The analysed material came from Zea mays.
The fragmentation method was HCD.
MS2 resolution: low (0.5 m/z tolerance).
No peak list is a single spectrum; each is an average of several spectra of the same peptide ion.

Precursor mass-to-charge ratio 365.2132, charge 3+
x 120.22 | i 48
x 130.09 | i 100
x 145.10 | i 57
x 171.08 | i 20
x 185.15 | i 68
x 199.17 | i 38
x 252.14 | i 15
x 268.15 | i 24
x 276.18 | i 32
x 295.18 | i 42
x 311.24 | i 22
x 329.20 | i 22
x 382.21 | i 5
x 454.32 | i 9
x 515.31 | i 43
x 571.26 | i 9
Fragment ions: 120.22 -> immonium F, 276.18 -> y2-H2O+, 311.24 -> b3-H2O+, 329.20 -> b3+, 515.31 -> b5+
Interpretation: AKESVTAIFK
Posterior probability: 0.60